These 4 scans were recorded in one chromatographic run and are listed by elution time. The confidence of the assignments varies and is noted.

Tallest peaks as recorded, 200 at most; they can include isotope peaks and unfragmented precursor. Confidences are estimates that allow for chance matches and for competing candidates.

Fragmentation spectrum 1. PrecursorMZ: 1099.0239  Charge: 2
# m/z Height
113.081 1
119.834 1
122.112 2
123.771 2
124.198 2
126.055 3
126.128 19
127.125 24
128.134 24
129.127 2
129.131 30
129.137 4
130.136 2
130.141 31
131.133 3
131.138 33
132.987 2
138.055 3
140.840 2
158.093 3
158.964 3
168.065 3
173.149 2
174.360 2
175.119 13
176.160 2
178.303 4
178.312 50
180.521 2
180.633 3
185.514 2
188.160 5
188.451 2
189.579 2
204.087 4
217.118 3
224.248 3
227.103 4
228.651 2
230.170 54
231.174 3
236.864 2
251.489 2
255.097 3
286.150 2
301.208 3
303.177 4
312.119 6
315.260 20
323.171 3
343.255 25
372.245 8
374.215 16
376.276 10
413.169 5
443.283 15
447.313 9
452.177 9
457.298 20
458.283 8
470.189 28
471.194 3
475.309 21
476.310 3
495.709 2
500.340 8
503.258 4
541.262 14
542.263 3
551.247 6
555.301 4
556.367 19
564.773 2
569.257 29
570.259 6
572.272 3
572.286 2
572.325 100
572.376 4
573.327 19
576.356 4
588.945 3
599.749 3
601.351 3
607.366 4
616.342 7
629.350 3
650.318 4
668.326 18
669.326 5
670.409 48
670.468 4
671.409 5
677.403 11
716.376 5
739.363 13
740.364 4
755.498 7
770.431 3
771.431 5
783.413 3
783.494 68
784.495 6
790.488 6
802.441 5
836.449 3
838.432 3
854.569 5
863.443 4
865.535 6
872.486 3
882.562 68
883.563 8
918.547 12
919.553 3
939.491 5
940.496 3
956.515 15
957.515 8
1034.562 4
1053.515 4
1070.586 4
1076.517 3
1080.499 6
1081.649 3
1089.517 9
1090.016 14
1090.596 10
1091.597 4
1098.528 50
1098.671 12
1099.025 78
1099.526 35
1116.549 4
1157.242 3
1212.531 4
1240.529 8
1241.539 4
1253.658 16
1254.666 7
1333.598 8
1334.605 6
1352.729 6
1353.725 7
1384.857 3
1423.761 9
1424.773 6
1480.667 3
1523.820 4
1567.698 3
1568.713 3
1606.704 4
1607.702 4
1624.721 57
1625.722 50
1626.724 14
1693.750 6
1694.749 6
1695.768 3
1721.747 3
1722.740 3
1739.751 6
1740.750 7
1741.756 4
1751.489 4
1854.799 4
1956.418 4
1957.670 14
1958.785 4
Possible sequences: {"(+229.16)-INN(+0.98)GSFGC(+57.02)C(+57.02)PGSVLEAQR picked at isotope +1": 0.90}
Fragment annotation:
  126.13 tag reporter
  127.13 tag reporter
  128.13 tag reporter
  129.13 tag reporter
  129.13 tag reporter
  129.14 tag reporter
  130.14 tag reporter
  130.14 tag reporter
  131.13 tag reporter
  131.14 tag reporter
  158.09 y1-NH3
  175.12 y1
  230.17 cleaved tag
  231.17 cleaved tag isotope
  286.15 y2-NH3
  303.18 y2
  315.26 a1
  343.26 b1
  374.22 y3
  457.30 b2
  503.26 y4
  555.30 b3-NH3
  572.33 b3
  573.33 b3 isotope
  601.35 a4
  616.34 y5
  629.35 b4
  716.38 b5
  802.44 y7
  863.44 b6
  939.49 y9-NH3
  940.50 y9-NH3 isotope
  956.52 y9
  957.52 y9 isotope
  1080.50 b8
  1089.52 p-H2O(2+)
  1090.02 p-NH3(2+)
  1098.53 p(2+)
  1099.03 p(2+) isotope
  1099.53 p(2+) 2nd isotope
  1116.55 y10
  1212.53 a9
  1240.53 b9
  1241.54 b9 isotope
  1333.60 y12
  1334.61 y12 isotope
  1480.67 y13
  1567.70 y14
  1568.71 y14 isotope
  1606.70 y15-H2O
  1607.70 y15-H2O isotope
  1624.72 y15
  1625.72 y15 isotope
  1626.72 y15 2nd isotope
  1721.75 y16-H2O
  1722.74 y16-H2O isotope
  1739.75 y16
  1740.75 y16 isotope
  1741.76 y16 2nd isotope

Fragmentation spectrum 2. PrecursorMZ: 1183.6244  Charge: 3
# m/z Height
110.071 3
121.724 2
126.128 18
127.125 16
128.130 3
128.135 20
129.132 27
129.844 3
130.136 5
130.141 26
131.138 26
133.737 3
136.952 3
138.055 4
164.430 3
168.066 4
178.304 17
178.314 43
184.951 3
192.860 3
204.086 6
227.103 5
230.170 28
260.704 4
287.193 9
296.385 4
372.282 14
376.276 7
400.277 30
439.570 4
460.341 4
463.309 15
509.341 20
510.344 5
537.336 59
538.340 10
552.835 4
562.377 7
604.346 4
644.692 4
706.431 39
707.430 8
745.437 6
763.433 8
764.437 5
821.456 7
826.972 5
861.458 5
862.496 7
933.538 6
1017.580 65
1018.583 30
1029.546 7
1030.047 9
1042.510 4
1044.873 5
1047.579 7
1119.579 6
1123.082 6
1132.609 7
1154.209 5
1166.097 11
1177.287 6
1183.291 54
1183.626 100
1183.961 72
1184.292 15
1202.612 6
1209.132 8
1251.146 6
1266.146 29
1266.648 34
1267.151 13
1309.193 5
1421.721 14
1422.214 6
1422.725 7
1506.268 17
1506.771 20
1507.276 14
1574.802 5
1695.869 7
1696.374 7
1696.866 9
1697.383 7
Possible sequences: {"(+229.16)-GIHPEVANVASADEFEYK(+229.16)DPVDGSVSK(+229.16) picked at isotope +1": 0.99}
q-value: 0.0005
Fragment annotation:
  110.07 imm. H
  126.13 tag reporter
  127.13 tag reporter
  128.13 tag reporter
  128.14 tag reporter
  129.13 tag reporter
  130.14 tag reporter
  130.14 tag reporter
  131.14 tag reporter
  227.10 int. PE
  230.17 cleaved tag
  287.19 b1
  372.28 a2
  376.28 y1
  400.28 b2
  463.31 y2
  509.34 a3
  510.34 a3 isotope
  537.34 b3
  538.34 b3 isotope
  562.38 y3
  706.43 y5
  707.43 y5 isotope
  745.44 y10(2+)
  763.43 b5
  764.44 b5 isotope
  821.46 y6
  826.97 y11(2+)
  862.50 b6
  933.54 b7
  1017.58 y8
  1018.58 y8 isotope
  1029.55 y14(2+)
  1030.05 y14(2+) isotope
  1047.58 b8
  1132.61 y9
  1166.10 y17(2+)
  1177.29 p-H2O(3+)
  1183.29 p(3+)
  1183.63 p(3+) isotope
  1183.96 p(3+) 2nd isotope
  1184.29 p(3+) 3rd isotope
  1251.15 y19(2+)
  1266.15 b19(2+)
  1266.65 b19(2+) isotope
  1267.15 b19(2+) 2nd isotope
  1421.72 b22(2+)
  1422.21 b22(2+) isotope
  1422.73 b22(2+) 2nd isotope
  1506.27 y24(2+)
  1506.77 y24(2+) isotope
  1507.28 y24(2+) 2nd isotope
  1574.80 y25(2+)

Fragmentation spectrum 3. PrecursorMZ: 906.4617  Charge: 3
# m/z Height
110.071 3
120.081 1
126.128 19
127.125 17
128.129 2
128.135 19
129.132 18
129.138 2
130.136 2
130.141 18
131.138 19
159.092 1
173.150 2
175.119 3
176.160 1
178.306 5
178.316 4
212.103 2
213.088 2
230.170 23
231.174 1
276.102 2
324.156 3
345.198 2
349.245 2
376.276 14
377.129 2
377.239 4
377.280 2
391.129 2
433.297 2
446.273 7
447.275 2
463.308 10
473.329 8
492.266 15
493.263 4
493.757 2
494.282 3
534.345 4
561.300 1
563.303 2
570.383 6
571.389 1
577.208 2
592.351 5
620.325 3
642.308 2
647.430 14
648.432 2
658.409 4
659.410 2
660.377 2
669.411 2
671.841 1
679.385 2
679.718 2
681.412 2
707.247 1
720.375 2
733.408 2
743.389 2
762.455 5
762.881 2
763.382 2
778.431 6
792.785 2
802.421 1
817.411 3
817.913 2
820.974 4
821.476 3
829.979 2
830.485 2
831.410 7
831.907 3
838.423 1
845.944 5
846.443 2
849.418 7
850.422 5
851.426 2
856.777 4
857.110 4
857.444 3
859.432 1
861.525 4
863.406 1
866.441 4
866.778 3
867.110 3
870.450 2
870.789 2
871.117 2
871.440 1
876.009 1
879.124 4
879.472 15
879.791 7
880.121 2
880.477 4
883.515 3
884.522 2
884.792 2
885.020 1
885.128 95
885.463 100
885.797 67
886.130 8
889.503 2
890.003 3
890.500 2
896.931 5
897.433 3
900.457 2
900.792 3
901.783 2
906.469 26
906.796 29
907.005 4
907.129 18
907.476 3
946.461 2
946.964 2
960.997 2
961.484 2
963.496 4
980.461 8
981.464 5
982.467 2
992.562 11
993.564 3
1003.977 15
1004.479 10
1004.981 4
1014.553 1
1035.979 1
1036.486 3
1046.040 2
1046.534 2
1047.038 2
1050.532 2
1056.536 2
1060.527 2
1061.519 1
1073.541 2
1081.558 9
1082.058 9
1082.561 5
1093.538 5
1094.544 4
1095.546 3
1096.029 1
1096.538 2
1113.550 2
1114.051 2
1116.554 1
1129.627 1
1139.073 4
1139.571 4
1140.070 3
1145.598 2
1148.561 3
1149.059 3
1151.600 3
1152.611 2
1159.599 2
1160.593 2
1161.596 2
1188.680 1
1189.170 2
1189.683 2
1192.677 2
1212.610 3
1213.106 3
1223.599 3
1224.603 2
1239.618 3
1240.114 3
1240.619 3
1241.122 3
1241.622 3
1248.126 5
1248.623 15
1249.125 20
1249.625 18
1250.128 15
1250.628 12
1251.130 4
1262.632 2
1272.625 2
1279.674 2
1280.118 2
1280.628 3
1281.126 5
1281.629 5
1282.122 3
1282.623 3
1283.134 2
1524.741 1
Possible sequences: unassigned

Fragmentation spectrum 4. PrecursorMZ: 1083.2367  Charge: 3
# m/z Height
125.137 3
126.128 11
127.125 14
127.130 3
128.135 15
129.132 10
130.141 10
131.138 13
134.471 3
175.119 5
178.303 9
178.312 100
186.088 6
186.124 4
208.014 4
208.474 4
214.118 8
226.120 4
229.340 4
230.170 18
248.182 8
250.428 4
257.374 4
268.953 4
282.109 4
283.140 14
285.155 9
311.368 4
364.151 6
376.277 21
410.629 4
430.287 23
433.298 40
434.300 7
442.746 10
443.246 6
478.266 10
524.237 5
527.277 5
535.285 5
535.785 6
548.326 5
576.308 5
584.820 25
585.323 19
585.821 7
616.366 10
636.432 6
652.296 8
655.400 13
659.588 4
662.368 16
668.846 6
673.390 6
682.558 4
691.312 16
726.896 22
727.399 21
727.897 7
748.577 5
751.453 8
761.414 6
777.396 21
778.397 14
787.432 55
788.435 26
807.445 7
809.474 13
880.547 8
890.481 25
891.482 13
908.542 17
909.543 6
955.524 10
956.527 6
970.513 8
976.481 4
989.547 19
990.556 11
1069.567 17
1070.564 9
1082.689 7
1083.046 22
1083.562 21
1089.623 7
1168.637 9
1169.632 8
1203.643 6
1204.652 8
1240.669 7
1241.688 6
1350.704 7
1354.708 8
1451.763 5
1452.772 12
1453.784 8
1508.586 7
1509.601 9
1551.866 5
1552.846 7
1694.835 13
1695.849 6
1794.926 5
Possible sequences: {"(+229.16)-TVWGNPANVANVVGGETFDVVLDNN(+0.98)GK(+229.16) picked at isotope +2": 0.90}
Fragment annotation:
  126.13 tag reporter
  127.13 tag reporter
  127.13 tag reporter
  128.14 tag reporter
  129.13 tag reporter
  130.14 tag reporter
  131.14 tag reporter
  214.12 int. VGG
  230.17 cleaved tag
  283.14 int. NPA
  285.16 int. ANV
  364.15 int. TFD
  376.28 y1
  430.29 b2
  433.30 y2
  434.30 y2 isotope
  548.33 y3
  616.37 b3
  662.37 y4
  673.39 b4
  777.40 y5
  778.40 y5 isotope
  787.43 b5
  788.44 b5 isotope
  890.48 y6
  891.48 y6 isotope
  955.52 b7
  956.53 b7 isotope
  989.55 y7
  990.56 y7 isotope
  1069.57 b8
  1070.56 b8 isotope
  1168.64 b9
  1169.63 b9 isotope
  1203.64 y9
  1204.65 y9 isotope
  1350.70 y10
  1451.76 y11
  1452.77 b12
  1453.78 b12 isotope
  1551.87 b13
  1694.84 y14
  1695.85 y14 isotope
  1794.93 b16

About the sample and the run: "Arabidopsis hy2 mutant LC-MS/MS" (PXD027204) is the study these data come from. Organism(s): Arabidopsis thaliana. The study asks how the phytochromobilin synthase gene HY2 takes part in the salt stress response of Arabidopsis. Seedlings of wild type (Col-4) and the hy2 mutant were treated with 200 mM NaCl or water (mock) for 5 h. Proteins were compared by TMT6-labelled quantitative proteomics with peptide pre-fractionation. Conditions of this sample: strain: Col-4; material: seedlings; genotype: wild type; medium: half-strength Murashige and Skoog, 1% sucrose, agar; fraction: 5. The proteins were cleaved with trypsin. Acquisition: HCD on Orbitrap Fusion Lumos.